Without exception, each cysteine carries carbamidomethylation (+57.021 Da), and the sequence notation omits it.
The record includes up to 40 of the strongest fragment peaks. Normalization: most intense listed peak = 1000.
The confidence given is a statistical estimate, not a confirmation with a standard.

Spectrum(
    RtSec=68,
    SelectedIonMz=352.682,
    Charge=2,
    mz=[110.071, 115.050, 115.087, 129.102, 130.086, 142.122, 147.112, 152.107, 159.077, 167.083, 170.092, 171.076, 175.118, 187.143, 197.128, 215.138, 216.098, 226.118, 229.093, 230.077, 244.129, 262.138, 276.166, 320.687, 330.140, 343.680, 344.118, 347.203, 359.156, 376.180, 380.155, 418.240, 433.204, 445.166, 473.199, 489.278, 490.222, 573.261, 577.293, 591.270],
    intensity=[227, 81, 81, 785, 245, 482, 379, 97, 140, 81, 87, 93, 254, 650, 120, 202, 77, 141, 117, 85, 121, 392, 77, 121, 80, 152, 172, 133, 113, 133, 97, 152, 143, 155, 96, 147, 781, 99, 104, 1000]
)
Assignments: 147.11: y1; 262.14: y2; 376.18: y3; 433.20: y4; 490.22: y5; 591.27: y6; 215.14: b2; 129.10: y1-H2O; 130.09: y1-NH3; 244.13: y2-H2O; 359.16: y3-NH3; 473.20: y5-NH3; 573.26: y6-H2O; 197.13: b2-H2O; 187.14: a2; 115.05: int(GG); 159.08: int(TG); 216.10: int(TGG); 229.09: int(GGN); 230.08: int(ND); 330.14: int(TGGN); 344.12: int(GGND)
Peptide matches:
* ITGGNDK, probability 0.99
Modifications: none
Monoisotopic mass: 703.3501 Da
Share of listed intensity explained: 69%
Bond coverage: 6 of 6
Precursor neutral mass: 703.349 Da
Stretches of unproven order: none

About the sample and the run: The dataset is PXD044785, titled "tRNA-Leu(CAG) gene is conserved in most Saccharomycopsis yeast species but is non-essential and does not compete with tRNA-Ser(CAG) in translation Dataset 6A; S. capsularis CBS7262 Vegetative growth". Origin (species): Saccharomycopsis capsularis. Sample details: strain: CBS7262; material: cells; time: vegetative growth, 3 days; medium: YPD agar. Digestion protease: trypsin. Acquired on Q Exactive with HCD.